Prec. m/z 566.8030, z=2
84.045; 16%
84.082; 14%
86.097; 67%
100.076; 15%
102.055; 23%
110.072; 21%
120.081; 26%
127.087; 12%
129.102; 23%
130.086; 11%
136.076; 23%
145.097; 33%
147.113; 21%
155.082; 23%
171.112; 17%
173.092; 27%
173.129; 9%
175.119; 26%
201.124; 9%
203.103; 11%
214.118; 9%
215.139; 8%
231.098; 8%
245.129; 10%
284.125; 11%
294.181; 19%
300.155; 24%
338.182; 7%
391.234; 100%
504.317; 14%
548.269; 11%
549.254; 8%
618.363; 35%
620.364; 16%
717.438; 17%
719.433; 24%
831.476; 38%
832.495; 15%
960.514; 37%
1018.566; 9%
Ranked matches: {"ATENVNLPFK": "very strong"}
Theoretical neutral mass: 1131.5924 Da; Error: -0.9 ppm; Backbone bonds with an ion: 7 of 9; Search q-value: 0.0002; Neutral mass: 1131.591 Da
Explained peaks: 147.113 y1 | 294.181 y2 | 391.234 y3 | 504.317 y4 | 618.363 y5 | 831.476 y7 | 960.514 y8 | 173.092 b2 | 129.102 y1-18 | 130.086 y1-17 | 155.082 b2-18 | 284.125 b3-18 | 145.097 a2 | 203.103 int(TE-28) | 214.118 int(NV) | 231.098 int(TE) | 245.129 int(PF) | 84.045 imm E-18 | 84.082 imm K-17 | 86.097 imm L/I | 102.055 imm E | 120.081 imm F

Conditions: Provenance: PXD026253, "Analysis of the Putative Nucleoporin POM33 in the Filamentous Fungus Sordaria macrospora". The material is from Sordaria macrospora. Conditions of this sample: material: mycelium; medium: biomalt maize medium (BMM), liquid; time: 3 days growth; extract: anti-TagRFP-T pulldown, in-gel tryptic digest. The digest was prepared with trypsin. Recorded on Q Exactive HF. Peaks come from MaxQuant's processed lists, in which most multiply charged fragments are given as 1+.